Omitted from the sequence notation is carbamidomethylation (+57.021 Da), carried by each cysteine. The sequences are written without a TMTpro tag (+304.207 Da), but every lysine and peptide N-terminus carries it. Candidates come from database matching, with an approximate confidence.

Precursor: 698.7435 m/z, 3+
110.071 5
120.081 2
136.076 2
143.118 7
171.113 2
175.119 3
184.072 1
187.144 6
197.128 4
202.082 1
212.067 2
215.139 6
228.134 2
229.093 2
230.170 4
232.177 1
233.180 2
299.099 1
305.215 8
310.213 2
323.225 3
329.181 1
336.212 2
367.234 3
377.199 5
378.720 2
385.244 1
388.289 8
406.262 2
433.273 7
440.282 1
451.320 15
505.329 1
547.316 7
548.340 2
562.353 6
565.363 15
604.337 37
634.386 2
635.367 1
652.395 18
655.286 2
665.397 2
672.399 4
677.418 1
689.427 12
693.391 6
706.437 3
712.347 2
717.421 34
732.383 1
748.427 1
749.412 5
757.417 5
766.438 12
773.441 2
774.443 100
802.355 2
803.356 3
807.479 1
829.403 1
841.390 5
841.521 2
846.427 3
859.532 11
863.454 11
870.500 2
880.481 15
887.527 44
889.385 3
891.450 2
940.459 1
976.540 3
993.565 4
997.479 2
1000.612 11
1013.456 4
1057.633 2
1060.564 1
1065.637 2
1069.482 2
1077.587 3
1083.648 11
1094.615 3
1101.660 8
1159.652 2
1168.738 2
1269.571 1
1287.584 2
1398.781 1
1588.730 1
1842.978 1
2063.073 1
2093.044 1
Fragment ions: y1 +K 451.320; y2 +N 565.363; y3 +S 652.395; y4 +N 766.438; y5 +N 880.481; y6 +L 993.565; y7 +T 1094.615; b1 +Q 433.273; b2 +N 547.316; b3 +G 604.337; b4 +I 717.421; b5 +G 774.443; b6 +I 887.527; b7 +L 1000.612; b8 +T 1101.660; y2-NH3 548.340; y3-H2O 634.386; y3-NH3 635.367; y4-H2O 748.427; y4-NH3 749.412; y5-NH3 863.454; y6-NH3 976.540; y7-NH3 1077.587; b5-NH3 757.417; b6-NH3 870.500; b8-H2O 1083.648; a4 689.427; a6 859.532; int(GI-CO) 143.118; int(GI) 171.113; int(NS-H2O) 184.072; int(LT-CO) 187.144; int(LT-H2O) 197.128; int(NS) 202.082; int(LT) 215.139; int(LN) 228.134; int(NN) 229.093; int(TLN) 329.181; int(GILT) 385.244; cleaved tag 305.215
Proposed peptide: QNGIGILTLNNSNK (prob. 99%)
Mods: only the fixed ones; Formula: C78[13C]14H158N22[15N]4O28; Calculated monoisotopic mass: 2093.2090 Da; Mass error: -0.2 ppm; Explained intensity: 78%; Cleavages seen: 13 of 13; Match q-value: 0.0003; Taxon: Rattus norvegicus; Order not shown by the fragments: none

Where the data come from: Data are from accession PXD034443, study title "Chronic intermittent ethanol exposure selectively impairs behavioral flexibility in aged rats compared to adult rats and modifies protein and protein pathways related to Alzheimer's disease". Biological source: Rattus norvegicus. Digestion was done with trypsin. Instrument | Q Exactive HF.